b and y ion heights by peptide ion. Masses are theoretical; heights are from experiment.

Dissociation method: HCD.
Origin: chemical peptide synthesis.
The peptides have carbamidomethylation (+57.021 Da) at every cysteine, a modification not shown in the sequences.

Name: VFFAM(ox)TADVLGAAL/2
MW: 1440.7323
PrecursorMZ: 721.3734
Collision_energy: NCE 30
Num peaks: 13
132.102 500 y1
203.139 999 y2
247.144 300 b2
274.176 50 y3
331.198 60 y4
394.213 120 b3
444.282 60 y5
612.285 220 b5
713.333 60 b6
784.370 110 b7
899.397 739 b8
998.465 969 b9
1168.571 180 b11

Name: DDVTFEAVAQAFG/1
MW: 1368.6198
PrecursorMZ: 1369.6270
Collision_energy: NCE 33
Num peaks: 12
223.108 50 y2
231.061 40 b2
294.145 30 y3
330.130 200 b3
431.177 420 b4
578.246 140 b5
707.288 509 b6
778.325 999 b7
877.394 390 b8
948.431 170 b9
1076.490 30 b10
1147.527 130 b11

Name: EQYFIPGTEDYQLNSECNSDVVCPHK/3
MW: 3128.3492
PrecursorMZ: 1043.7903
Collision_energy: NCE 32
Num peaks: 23
258.108 946 b2
284.172 350 y2
381.224 789 y3
421.172 666 b3
541.255 596 y4
568.240 333 b4
640.324 228 y5
681.324 123 b5
739.392 263 y6
773.325 88 y13 2+
854.419 105 y7
941.451 140 y8
1055.494 140 y9
1176.497 35 y20 2+
1215.525 193 y10
1225.023 999 y21 2+
1281.565 70 y22 2+
1344.567 105 y11
1431.599 210 y12
1545.642 245 y13
1658.726 140 y14
1786.785 53 y15
1949.848 53 y16

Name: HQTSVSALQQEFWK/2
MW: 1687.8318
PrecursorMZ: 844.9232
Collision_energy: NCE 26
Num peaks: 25
147.113 110 y1
266.125 879 b2
333.192 280 y2
367.172 110 b3
480.261 160 y3
540.775 70 b10 2+
553.273 170 b5
605.297 140 b11 2+
609.303 80 y4
737.362 100 y5
776.394 110 y13 2+
824.426 100 b8
865.420 140 y6
952.485 110 b9
978.504 100 y7
1049.542 110 y8
1080.543 70 b10
1136.573 390 y9
1209.586 190 b11
1235.642 120 y10
1322.674 350 y11
1356.654 210 b12
1423.722 999 y12
1542.734 60 b13
1551.780 160 y13

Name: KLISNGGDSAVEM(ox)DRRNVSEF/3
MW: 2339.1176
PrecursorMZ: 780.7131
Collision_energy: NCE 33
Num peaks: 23
166.086 82 y1
242.186 347 b2
355.270 367 b3
382.161 41 y3
442.302 82 b4
454.241 489 y7 2+
511.754 41 y8 2+
556.345 41 b5
585.272 61 y9 2+
649.793 41 y10 2+
699.328 20 y11 2+
734.846 41 y12 2+
751.373 61 y6
778.362 530 y13 2+
785.415 41 b8
864.386 82 y15 2+
892.897 367 y16 2+
907.474 387 y7
943.484 61 b10
949.919 326 y17 2+
993.435 999 y18 2+
1049.977 938 y19 2+
1106.519 367 y20 2+

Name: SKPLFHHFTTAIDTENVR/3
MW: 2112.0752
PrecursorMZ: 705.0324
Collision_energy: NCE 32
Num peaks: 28
175.119 155 y1
216.134 544 b2
274.187 33 y2
313.187 11 b3
388.230 155 y3
424.232 22 b7 2+
497.767 22 b8 2+
517.273 100 y4
548.290 22 b9 2+
598.814 22 b10 2+
618.321 710 y5
634.333 67 b11 2+
702.349 211 y12 2+
710.398 44 b6
733.348 688 y6
770.879 200 y13 2+
844.413 133 y14 2+
846.432 344 y7
863.433 33 b15 2+
900.955 67 y15 2+
917.469 266 y8
949.481 999 y16 2+
1018.516 289 y9
1119.564 444 y10
1266.632 455 y11
1267.658 278 b11
1403.691 300 y12
1540.750 33 y13

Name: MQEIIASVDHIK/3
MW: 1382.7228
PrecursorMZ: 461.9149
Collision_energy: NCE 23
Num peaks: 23
147.113 100 y1
199.132 30 y3 2+
260.106 539 b2
260.197 70 y2
306.179 90 y5 2+
349.695 410 y6 2+
385.214 400 y7 2+
389.149 390 b3
397.256 190 y3
441.756 230 y8 2+
498.298 120 y9 2+
502.233 819 b4
512.283 450 y4
562.819 569 y10 2+
611.351 370 y5
615.317 360 b5
626.848 460 y11 2+
686.354 100 b6
698.383 999 y6
769.420 919 y7
773.386 50 b7
882.504 220 y8
995.588 40 y9

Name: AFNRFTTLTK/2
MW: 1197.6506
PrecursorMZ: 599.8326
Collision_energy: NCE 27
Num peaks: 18
147.113 809 y1
219.113 90 b2
248.160 929 y2
361.245 130 y3
419.714 70 b7 2+
462.292 120 y4
476.256 90 b8 2+
489.257 120 b4
490.780 100 y8 2+
526.780 240 b9 2+
564.314 120 y9 2+
636.325 80 b5
710.408 80 y6
737.373 100 b6
838.421 400 b7
951.505 999 b8
980.552 140 y8
1052.552 669 b9

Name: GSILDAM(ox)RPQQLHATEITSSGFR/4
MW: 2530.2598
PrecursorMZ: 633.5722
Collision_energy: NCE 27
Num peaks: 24
145.061 22 b2
175.119 22 y1
258.145 152 b3
371.229 43 b4
379.209 43 y3
466.241 65 y4
553.273 109 y5
603.299 22 y11 2+
609.987 22 y16 3+
654.321 109 y6
658.999 43 y17 3+
660.339 43 b18 3+
682.678 130 y18 3+
721.020 782 y19 3+
737.367 174 b21 3+
758.715 999 y20 3+
767.405 43 y7
796.409 152 y21 3+
836.426 65 y15 2+
882.939 65 b16 2+
896.447 22 y8
939.481 43 b17 2+
997.495 65 y9
1068.532 43 y10

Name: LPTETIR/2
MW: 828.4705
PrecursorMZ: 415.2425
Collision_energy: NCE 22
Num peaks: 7
211.144 70 b2
310.174 20 y5 2+
358.701 999 y6 2+
389.251 30 y3
518.293 50 y4
619.341 270 y5
716.394 200 y6

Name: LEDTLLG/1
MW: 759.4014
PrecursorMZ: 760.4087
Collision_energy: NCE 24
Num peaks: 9
243.134 20 b2
302.207 10 y3
358.161 60 b3
403.255 30 y4
459.209 220 b4
518.282 30 y5
572.293 999 b5
647.325 10 y6
685.377 969 b6

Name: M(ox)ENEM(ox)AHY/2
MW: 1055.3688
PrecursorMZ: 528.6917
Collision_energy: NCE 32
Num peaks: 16
182.081 230 y1
269.110 20 y4 2+
277.085 450 b2
319.140 999 y2
390.177 589 y3
390.653 30 y6 2+
391.128 230 b3
438.155 110 b7 2+
455.174 70 y7 2+
520.171 260 b4
537.213 460 y4
666.255 440 y5
738.243 110 b6
780.298 939 y6
875.302 20 b7
909.341 260 y7